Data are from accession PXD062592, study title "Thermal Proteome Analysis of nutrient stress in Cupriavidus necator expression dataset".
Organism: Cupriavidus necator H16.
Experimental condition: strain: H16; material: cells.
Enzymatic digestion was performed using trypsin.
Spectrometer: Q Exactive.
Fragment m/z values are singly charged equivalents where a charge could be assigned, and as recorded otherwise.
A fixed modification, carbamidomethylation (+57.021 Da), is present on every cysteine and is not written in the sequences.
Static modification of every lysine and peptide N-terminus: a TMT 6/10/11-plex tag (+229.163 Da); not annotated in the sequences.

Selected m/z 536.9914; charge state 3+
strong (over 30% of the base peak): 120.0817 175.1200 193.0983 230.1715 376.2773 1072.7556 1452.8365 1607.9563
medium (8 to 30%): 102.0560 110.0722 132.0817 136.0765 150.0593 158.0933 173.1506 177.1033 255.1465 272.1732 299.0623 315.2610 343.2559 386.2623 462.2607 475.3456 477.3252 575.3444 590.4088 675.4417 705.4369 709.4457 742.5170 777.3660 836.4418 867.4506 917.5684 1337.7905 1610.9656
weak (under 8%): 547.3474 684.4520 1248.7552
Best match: MTLYELKPR
Chance of being right: 99%
Runners-up: none in contention
PTMs: only the fixed ones
Molecular formula: C68[13C]8H127N15[15N]2O18S
Monoisotopic mass: 1607.9475 Da
Matched intensity: 31%
Measured neutral mass: 1607.952 Da
Marked peaks: 230.1715 (cleaved tag), 175.1200 (y1), 136.0765 (imm(Y)), 102.0560 (imm(E)), 575.3444 (b3), 255.1465 (y2-NH3), 272.1732 (y2), 158.0933 (y1-NH3), 1337.7905 (b7), 742.5170 (y4), 867.4506 (b5), 462.2607 (b2), 547.3474 (a3), 1248.7552 (y8)